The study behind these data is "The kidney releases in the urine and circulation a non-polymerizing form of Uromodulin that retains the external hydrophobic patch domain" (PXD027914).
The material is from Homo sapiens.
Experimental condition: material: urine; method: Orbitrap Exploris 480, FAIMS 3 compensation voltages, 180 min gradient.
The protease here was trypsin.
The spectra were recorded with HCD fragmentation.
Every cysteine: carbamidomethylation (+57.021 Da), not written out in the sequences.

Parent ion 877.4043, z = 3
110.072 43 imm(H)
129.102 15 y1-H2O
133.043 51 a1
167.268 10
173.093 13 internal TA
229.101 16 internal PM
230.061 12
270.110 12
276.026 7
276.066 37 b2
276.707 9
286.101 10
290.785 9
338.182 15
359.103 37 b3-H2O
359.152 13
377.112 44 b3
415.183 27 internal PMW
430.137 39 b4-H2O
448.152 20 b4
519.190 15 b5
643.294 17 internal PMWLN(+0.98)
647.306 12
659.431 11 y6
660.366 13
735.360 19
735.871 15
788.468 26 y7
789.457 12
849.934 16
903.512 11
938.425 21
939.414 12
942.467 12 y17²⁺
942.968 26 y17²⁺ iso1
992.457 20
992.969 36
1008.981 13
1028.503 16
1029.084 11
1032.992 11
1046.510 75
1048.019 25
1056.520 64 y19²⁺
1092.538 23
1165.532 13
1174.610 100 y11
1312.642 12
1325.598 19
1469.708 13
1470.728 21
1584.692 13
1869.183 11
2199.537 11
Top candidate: CN(+0.98)TAAPMWLN(+0.98)GTHPSSDEGIVSRK
Reliability: fairly confident, 90%
Other candidates: none close
Mods: deamidation on N2 and deamidation on N10
Molecular formula: C110H172N32O39S2
Monoisotopic mass: 2629.1901 Da
Precursor mass error: +0.4 ppm
Intensity explained: 52%
Backbone bonds with an ion: 8 of 23
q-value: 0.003
Taxon: Homo sapiens